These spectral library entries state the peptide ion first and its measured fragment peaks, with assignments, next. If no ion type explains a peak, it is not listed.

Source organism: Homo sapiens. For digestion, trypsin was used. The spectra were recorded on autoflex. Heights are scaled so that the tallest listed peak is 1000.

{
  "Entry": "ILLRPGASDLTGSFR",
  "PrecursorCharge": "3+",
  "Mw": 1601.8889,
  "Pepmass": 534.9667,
  "peaks": [[322.19,36,"y2+"],[392.20,32,"y3-NH3+"],[453.27,35,"b9-H2O++"],[462.27,56,"b9++"],[466.24,224,"y4+"],[496.36,59,"b4+"],[554.27,42,"y11++"],[567.28,643,"y5+"],[632.31,32,"y12++"],[650.44,34,"b6+"],[679.86,101,"y13-H2O++"],[680.36,196,"y6+"],[688.86,1000,"y13++"],[721.48,51,"b7+"],[736.90,62,"y14-NH3++"],[745.41,558,"y14++"],[808.51,60,"b8+"],[923.53,479,"b9+"],[1036.63,45,"b10+"]]
}
How sure: near certain, 99%

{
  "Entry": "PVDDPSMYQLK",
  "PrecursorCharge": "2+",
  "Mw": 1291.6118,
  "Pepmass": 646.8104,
  "peaks": [[312.15,226,"b3+"],[330.13,106,"int VDD"],[427.18,330,"b4+"],[524.23,163,"b5+"],[742.30,116,"b7+"],[866.44,1000,"y7+"],[981.48,171,"y8+"],[1033.43,125,"b9+"],[1096.50,720,"y9+"],[1195.56,99,"y10+"]]
}
How sure: near certain, 99%